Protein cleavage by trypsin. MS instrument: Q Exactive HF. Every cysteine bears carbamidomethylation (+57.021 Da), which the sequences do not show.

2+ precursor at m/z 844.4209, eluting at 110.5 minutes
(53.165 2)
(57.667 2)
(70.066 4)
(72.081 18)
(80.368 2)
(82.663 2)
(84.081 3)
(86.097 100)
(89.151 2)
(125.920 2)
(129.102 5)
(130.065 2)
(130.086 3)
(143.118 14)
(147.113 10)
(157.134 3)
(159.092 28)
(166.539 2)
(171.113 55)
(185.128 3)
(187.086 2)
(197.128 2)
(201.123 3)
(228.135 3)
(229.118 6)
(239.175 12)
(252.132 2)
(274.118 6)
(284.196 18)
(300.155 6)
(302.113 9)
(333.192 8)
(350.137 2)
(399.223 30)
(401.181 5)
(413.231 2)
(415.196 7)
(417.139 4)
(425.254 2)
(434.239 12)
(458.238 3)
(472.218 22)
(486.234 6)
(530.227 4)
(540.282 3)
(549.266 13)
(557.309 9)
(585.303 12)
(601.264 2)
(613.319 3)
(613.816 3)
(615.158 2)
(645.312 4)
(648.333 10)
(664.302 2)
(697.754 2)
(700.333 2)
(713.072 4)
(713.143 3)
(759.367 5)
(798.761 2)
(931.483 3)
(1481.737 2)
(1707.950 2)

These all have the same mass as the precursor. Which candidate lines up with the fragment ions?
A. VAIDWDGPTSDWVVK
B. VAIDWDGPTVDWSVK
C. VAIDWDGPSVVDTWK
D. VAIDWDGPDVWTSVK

The answer is C, VAIDWDGPSVVDTWK.

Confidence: 0.99
Fragment ions:
m/z 70.066: immonium P
m/z 72.081: immonium V
m/z 84.081: immonium K-NH3
m/z 86.097: immonium L/I
m/z 129.102: y1-H2O
m/z 130.086: y1-NH3
m/z 143.118: a2
m/z 147.113: y1
m/z 157.134: internal AI-CO
m/z 159.092: immonium W
m/z 171.113: b2
m/z 185.128: internal AI
m/z 201.123: internal ID-CO
m/z 229.118: internal ID
m/z 274.118: internal DW-CO
m/z 284.196: b3
m/z 300.155: internal AID
m/z 302.113: internal DW
m/z 333.192: y2
m/z 399.223: b4
m/z 415.196: internal IDW
m/z 417.139: internal DWD
m/z 434.239: y3
m/z 486.234: internal AIDW
m/z 530.227: internal IDWD
m/z 549.266: y4
m/z 557.309: a5
m/z 585.303: b5
m/z 645.312: y11^2
m/z 648.333: y5
m/z 700.333: b6
m/z 759.367: y13^2
m/z 931.483: y8